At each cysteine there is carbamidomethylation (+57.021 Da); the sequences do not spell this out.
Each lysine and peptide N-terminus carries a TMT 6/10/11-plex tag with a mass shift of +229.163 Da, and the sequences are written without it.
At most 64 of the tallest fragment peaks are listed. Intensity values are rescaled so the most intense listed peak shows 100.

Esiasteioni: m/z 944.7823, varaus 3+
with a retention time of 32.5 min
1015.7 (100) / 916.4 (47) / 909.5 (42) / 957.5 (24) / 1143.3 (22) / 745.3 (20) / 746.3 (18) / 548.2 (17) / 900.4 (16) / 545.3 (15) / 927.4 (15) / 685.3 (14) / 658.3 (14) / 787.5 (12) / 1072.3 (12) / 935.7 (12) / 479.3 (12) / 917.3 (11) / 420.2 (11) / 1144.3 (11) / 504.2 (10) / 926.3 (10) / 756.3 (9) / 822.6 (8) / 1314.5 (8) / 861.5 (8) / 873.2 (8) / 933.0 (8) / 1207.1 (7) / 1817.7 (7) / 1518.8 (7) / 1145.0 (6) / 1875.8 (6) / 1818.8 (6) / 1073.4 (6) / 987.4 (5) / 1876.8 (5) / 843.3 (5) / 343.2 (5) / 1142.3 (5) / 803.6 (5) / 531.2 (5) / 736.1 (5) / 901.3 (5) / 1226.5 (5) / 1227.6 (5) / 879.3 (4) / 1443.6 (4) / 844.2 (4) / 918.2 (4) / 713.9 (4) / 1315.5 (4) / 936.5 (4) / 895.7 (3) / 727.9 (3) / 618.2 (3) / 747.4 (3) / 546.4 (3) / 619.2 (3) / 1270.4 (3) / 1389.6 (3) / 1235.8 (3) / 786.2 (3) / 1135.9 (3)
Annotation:
420.2: y4
548.2: y5
685.3: y6
756.3: y7
843.3: y8
900.4: y9
957.5: y10
479.3: y10++
1072.3: y11
1314.5: y13
1443.6: y14
1817.7: y17
909.5: y17++
545.3: b3
787.5: b5
916.4: b6
1015.7: b7
1389.6: b10
1518.8: b11
1875.8: b14
1143.3: b19++
1207.1: b20++
1235.8: b21++
531.2: y5-NH3
658.3: b4 or y13++
546.4: b3 isotope
901.3: y9 isotope
917.3: b6 isotope
1073.4: y11 isotope
1315.5: y13 isotope
1818.8: y17 isotope
1876.8: b14 isotope
Ranked matches:
1. LSDIEEVPNYENQDGGSAHQGSTR (99%)
PTMs: only the fixed ones
Elemental formula: C114[13C]4H183N34[15N]O46
Backbone bonds with an ion: 15 of 23
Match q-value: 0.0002
Organism: Homo sapiens
Measured neutral mass: 2831.325 Da

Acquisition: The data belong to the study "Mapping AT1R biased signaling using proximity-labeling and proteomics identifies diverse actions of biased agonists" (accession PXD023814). Organism(s): Homo sapiens. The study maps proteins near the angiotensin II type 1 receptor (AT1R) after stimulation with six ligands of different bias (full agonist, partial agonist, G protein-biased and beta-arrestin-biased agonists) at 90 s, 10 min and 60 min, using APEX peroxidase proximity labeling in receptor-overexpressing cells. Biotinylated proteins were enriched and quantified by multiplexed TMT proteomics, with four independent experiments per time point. Conditions of this sample: material: cells (streptavidin-enriched proximity-labeled proteins); genotype: doxycycline-inducible AT1R-APEX overexpression; extract: biotin-streptavidin enrichment; method: TMT multiplexed labeling, Orbitrap. Enzymatic digestion was performed using trypsin. These are CID spectra. Fragment tolerance: 0.5 m/z.